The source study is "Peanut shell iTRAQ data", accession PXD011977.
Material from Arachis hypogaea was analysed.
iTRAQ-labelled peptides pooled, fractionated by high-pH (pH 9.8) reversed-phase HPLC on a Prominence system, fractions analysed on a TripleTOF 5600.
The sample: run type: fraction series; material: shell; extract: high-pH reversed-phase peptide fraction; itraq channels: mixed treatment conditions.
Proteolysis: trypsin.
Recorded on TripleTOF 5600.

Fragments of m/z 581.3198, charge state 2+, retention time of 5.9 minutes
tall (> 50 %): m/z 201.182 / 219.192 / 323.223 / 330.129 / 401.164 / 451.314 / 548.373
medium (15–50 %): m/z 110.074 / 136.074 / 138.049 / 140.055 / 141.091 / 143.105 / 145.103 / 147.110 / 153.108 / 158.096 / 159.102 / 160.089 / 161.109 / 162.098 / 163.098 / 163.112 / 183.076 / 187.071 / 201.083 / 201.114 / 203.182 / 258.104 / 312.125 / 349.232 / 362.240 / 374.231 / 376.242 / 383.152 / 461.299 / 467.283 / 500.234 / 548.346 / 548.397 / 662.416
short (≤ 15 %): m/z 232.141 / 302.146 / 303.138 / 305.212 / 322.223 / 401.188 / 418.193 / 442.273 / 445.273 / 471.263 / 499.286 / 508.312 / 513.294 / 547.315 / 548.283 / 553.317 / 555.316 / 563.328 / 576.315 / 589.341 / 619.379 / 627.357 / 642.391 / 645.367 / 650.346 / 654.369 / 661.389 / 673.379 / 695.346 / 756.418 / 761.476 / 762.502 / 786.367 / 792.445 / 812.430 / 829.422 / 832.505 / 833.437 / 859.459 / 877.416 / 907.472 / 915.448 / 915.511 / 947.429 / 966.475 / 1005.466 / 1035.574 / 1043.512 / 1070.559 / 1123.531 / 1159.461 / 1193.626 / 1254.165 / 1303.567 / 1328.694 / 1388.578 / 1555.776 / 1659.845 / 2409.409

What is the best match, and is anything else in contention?
(+42.01)-TGEAVNPK(+304.21)
Estimated confidence: 99%

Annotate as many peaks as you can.
183.076 -> b2-18 | 305.212 -> cleaved tag | 312.125 -> b3-18 | 330.129 -> b3 | 383.152 -> b4-18 | 401.164 -> b4 | 451.314 -> y1 | 500.234 -> b5 | 548.373 -> y2 | 662.416 -> y3 | 761.476 -> y4 | 832.505 -> y5

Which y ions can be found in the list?
y1, y2, y3, y4 and y5.

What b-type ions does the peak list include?
b3, b4 and b5.

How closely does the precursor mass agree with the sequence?
The calculated m/z comes out at 581.3245, for an error of -8.1 ppm.

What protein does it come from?
Ribosomal protein eL8/eL30/eS12/Gadd45 domain-containing protein (Ahy_A01g000462, A0A444WXD4), residues 2 to 9.